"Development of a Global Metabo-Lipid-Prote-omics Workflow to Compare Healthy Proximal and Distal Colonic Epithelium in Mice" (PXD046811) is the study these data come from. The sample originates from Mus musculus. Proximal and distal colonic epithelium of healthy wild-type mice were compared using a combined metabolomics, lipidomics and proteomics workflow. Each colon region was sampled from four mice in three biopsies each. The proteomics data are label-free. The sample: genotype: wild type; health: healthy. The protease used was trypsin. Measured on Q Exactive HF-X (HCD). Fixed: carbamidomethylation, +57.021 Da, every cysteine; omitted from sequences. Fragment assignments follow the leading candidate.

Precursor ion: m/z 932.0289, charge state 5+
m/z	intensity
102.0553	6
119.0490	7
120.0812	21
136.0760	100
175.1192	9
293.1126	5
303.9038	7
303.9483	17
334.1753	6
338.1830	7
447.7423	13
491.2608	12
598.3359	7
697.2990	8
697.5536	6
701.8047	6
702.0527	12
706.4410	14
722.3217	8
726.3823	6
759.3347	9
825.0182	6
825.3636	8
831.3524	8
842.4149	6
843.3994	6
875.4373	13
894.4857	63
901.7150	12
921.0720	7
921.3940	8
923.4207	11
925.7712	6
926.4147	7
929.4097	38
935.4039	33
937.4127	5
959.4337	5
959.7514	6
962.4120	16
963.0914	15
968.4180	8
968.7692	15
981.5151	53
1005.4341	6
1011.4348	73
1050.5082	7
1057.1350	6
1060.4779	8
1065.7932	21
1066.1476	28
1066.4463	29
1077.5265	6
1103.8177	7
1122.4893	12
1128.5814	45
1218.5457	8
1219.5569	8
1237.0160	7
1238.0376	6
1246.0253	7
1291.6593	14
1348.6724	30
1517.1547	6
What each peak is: 102.0553: immonium E, 120.0812: immonium F, 136.0760: immonium Y, 175.1192: y1, 293.1126: internal EY, 334.1753: internal YLG, 338.1830: y2, 447.7423: y7 2+, 491.2608: y8 2+, 598.3359: y4, 726.3823: y5, 894.4857: y7, 901.7150: b23 3+, 935.4039: b24 3+, 937.4127: b16 2+, 968.4180: b25 3+, 981.5151: y8, 1011.4348: b26 3+, 1065.7932: b27 3+, 1122.4893: b29 3+, 1128.5814: y9, 1237.0160: b21-H2O 2+, 1246.0253: b21 2+, 1291.6593: y10, 1348.6724: y11
Proposed peptide: LEHTHFFSHHGEGGHYHYDTTPDTVEYLGYFSPAQFLYR, 0.90
Formula: C217H287N55O62
Error: +1.8 ppm
Bonds covered: 16 of 38
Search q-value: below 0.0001
Precursor neutral mass: 4655.108 Da
Order taken from the database: L1-Y16, H17-T21, P22-D23, P33-A34, F36-L37